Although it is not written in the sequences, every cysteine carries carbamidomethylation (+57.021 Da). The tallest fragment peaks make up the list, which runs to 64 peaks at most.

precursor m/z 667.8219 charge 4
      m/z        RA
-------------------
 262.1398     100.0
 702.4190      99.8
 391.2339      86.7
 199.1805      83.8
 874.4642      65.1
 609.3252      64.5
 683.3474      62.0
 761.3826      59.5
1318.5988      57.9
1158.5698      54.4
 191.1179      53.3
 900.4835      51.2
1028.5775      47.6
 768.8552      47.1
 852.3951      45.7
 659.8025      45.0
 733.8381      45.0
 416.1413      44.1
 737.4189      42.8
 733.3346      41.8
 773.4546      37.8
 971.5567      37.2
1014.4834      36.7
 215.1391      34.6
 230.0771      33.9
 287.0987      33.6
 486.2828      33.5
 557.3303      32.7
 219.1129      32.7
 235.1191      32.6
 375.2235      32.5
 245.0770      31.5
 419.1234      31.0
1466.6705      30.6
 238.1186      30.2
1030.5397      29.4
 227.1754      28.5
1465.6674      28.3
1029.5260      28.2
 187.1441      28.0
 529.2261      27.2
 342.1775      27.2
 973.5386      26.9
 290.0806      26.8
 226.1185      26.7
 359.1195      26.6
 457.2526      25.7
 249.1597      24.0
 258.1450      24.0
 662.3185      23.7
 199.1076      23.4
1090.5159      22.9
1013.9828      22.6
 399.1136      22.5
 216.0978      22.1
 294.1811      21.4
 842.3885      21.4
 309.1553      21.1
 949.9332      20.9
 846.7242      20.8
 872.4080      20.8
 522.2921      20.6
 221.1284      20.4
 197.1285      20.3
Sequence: IGNDEIKNTFAFCEEYKSFLDK
Confidence: confident
PTMs: only the fixed ones
Calculated monoisotopic mass: 2667.2527 Da
Precursor error: +2.2 ppm
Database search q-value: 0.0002
From protein: M18 family aminopeptidase (Cthe_0726, A3DDD2)
Residues: 48-69
Precursor neutral mass: 2667.258 Da
Residues the ladder does not order: G2-E5, N8-T9, D21-K22
Peak labels: 262.1398: y2+; 609.3252: y5+; 1318.5988: y10+; 1158.5698: y9+; 900.4835: y7+; 768.8552: y12++; 852.3951: y21+++; 659.8025: y10++; 733.8381: y11++ M+1; 416.1413: internal GNDE; 737.4189: y6+; 733.3346: y11++; 1014.4834: y16++ M+1; 287.0987: internal GND; 375.2235: y3+; 419.1234: internal CEE; 1466.6705: y11+ M+1; 1465.6674: y11+; 1029.5260: y8+; 529.2261: b5+; 359.1195: internal NDE; 1013.9828: y16++; 842.3885: y13++; 949.9332: y15++; 522.2921: y4+

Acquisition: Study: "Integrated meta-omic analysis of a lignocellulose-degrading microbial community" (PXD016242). Conditions of this sample: organism: SEM1b microbial consortium (Ruminiclostridium thermocellum, Coprothermobacter proteolyticus, Methanothermobacter thermautotrophicus and others); material: cells from culture; medium: spruce cellulose medium; time: 23 h. The protease used was trypsin. Tandem mass spectra were obtained on Q Exactive by means of HCD fragmentation.